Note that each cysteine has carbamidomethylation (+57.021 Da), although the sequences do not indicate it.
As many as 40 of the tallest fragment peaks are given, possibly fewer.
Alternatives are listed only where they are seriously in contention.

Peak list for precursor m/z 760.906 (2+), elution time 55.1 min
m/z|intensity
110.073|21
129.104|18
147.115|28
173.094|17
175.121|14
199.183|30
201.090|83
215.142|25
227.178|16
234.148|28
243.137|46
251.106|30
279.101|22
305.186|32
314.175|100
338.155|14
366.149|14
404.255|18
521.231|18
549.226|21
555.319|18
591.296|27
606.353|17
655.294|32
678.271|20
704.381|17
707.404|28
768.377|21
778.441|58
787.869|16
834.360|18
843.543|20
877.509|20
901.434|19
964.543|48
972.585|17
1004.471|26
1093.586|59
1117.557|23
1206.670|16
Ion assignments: 147.115 y1, 234.148 y2, 305.186 y3, 404.255 y4, 843.543 y9, 972.585 y10, 549.226 b4, 678.271 b5, 834.360 b7, 1004.471 b9, 1117.557 b10, 129.104 y1-H2O, 521.231 a4, 110.073 immonium H
ID: (pyro)-QNWHEGVLGIVASK, probability 0.99
Formula: C69H105N19O20
Theoretical neutral mass: 1519.7783 Da
Explained intensity: 28%
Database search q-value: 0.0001
From protein: Single-stranded-DNA-specific exonuclease RecJ (recJ, A0AAW9JRD0)
Position in protein: 353-366
Organism: Carnobacterium maltaromaticum
Neutral mass: 1519.797 Da
Residues whose order the peaks leave open: Q1-H4, G6-V7, L8-G9
Probable co-eluting peptide: AELIESVATSTGLTK/2 at m/z 760.43, with 201.090 b2, 314.175 b3, 606.353 y6, 707.404 y7, 778.441 y8, 877.509 y9, 964.543 y10, 1093.586 y11, 1206.670 y12

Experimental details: Sample conditions: material: bacterial cells; medium: meat simulation medium; time: exponential growth phase. Digestion enzyme: trypsin. Run on Q Exactive HF-X, fragmented with HCD.